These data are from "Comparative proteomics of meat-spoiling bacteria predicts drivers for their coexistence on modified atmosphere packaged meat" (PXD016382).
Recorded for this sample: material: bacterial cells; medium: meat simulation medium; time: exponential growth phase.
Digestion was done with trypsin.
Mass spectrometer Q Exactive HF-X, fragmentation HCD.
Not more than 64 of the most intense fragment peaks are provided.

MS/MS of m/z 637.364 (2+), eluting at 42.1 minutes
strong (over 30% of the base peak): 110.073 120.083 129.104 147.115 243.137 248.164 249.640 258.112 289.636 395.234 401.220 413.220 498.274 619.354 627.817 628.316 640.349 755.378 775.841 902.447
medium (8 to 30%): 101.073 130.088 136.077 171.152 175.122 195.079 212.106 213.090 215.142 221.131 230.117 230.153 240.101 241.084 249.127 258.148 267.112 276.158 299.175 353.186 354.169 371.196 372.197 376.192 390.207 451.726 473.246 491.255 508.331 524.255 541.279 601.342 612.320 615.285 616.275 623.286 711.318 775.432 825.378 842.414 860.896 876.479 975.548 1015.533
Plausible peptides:
1. IGQVTGEEISIK | 90%
Mods: none
Chemical formula: C55H96N14O20
Theoretical neutral mass: 1272.6925 Da
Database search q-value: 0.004
Residues whose order the peaks leave open: I1-Q3, G6-I11
Interpreted peaks: 101.073 -> Q immonium, 129.104 -> y1-H2O, 130.088 -> y1-NH3, 147.115 -> y1, 299.175 -> b3, 775.432 -> y7, 876.479 -> y8, 975.548 -> y9